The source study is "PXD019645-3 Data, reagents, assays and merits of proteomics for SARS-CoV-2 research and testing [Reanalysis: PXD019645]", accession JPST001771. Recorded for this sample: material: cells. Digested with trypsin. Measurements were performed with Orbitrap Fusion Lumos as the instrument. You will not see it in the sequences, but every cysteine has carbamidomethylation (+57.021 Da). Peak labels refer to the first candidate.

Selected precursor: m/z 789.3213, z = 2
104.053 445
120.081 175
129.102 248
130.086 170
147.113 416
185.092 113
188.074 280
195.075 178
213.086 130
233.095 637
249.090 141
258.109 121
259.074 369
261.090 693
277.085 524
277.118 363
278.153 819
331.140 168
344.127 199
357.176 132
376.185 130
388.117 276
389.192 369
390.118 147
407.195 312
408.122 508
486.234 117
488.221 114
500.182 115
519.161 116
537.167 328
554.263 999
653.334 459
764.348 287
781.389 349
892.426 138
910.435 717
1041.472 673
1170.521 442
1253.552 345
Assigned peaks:
* 104.053 = immonium M
* 120.081 = immonium F
* 129.102 = y(1)-H2O
* 130.086 = y(1)-NH3
* 147.113 = y(1)
* 213.086 = b(2)-CH4SO
* 233.095 = internal EM-CO
* 249.090 = a(2)
* 258.109 = internal EQ
* 259.074 = b(2)-H2O
* 261.090 = internal EM
* 277.085 = b(2)
* 277.118 = internal FE
* 278.153 = y(2)
* 344.127 = b(3)-CH4SO
* 357.176 = internal EQV
* 376.185 = internal VFE
* 390.118 = b(3)-H2O
* 407.195 = y(3)
* 408.122 = b(3)
* 519.161 = b(4)-H2O
* 537.167 = b(4)
* 554.263 = y(4)
* 653.334 = y(5)
* 781.389 = y(6)
* 892.426 = y(7)-H2O
* 910.435 = y(7)
* 1041.472 = y(8)
* 1170.521 = y(9)
Match: M[Oxidation]EMEMEQVFEMK (0.80); else MEM[Oxidation]EMEQVFEMK (0.20)
The doubt is over which residue is modified.
Observed mass: 1576.628 Da